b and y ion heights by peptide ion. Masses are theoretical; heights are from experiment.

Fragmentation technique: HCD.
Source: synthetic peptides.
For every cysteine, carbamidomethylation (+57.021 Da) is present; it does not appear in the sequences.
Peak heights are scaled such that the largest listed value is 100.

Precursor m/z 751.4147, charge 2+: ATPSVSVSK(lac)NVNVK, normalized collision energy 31
147.113 76 y1
173.092 48 b2
246.181 10 y2
270.145 12 b3
357.177 23 b4
360.224 23 y3
456.245 31 b5
459.293 8 y4
465.251 5 b9++
522.272 5 b10++
571.806 15 b11++
573.330 32 y10++
573.336 32 y5
616.846 10 y11++
642.346 23 b7
665.372 70 y12++
678.362 2 b13++
729.378 8 b8
773.452 26 y6
860.484 75 y7
959.552 3 y8
1046.584 100 y9
1145.652 44 y10
1232.684 11 y11
1329.737 27 y12
1355.717 1 b13

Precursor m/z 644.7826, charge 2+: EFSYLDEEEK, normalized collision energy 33
147.113 16 y1
276.155 26 y2
277.118 16 b2
364.150 4 b3
381.679 1 y6++
405.198 15 y3
527.214 1 b4
534.241 31 y4
580.261 1 y9++
649.268 90 y5
762.352 100 y6
925.415 37 y7
1012.447 70 y8

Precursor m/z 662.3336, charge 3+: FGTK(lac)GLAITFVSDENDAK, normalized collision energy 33
147.113 15 y1
205.097 2 b2
218.150 15 y2
282.145 2 b5++
306.145 2 b3
333.177 8 y3
374.205 3 b7++
439.199 3 y8++
447.220 11 y4
481.271 8 b9++
506.261 4 b4
563.282 4 b5
576.262 20 y5
676.366 16 b6
691.289 24 y6
747.404 32 b7
778.321 100 y7
860.488 6 b8
877.390 51 y8
961.535 5 b9
1024.458 26 y9
1125.506 16 y10

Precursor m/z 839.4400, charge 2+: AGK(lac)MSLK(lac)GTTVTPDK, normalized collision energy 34
129.066 3 b2
147.113 10 y1
262.140 12 y2
329.182 100 b3
359.193 66 y3
460.240 39 y4
547.254 4 b5
559.309 7 y5
660.347 13 b12++
660.356 13 y6
761.404 6 y7
818.425 39 y8
860.455 4 b7
917.476 2 b8
1018.524 33 b9
1018.542 33 y9
1131.626 13 y10
1218.640 42 b11
1218.658 42 y11
1349.698 19 y12

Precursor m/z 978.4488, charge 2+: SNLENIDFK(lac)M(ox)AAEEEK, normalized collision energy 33
147.113 11 y1
202.082 100 b2
276.155 16 y2
315.166 34 b3
405.198 12 y3
444.209 10 b4
534.241 21 y4
558.252 17 b5
605.278 28 y5
671.336 8 b6
676.314 28 b11++
676.315 28 y6
823.350 21 y7
1023.466 21 y8
1170.535 14 y9
1285.562 49 y10
1398.646 8 y11
1512.689 19 y12
1641.731 8 y13

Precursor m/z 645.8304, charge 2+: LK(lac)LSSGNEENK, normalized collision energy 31
147.113 7 y1
261.156 9 y2
314.207 92 b2
390.198 8 y3
427.292 11 b3
514.324 3 b4
519.241 2 y4
572.778 1 b10++
589.288 10 y10++
601.356 1 b5
633.284 1 y5
690.305 12 y6
772.420 1 b7
777.337 15 y7
864.369 54 y8
977.453 100 y9
1030.505 1 b9
1144.548 1 b10
1177.570 4 y10

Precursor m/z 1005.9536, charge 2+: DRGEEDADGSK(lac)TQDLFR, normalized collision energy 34
175.119 53 y1
272.135 18 b2
322.187 10 y2
435.271 81 y3
550.298 10 y4
587.242 22 b5
678.357 9 y5
702.269 73 b6
773.306 18 b7
779.405 11 y6
888.333 74 b8
948.440 36 y16++
1032.386 7 b10
1123.574 100 y9
1232.503 7 b11
1238.601 9 y10
1309.638 55 y11
1424.665 9 y12
1576.636 29 b14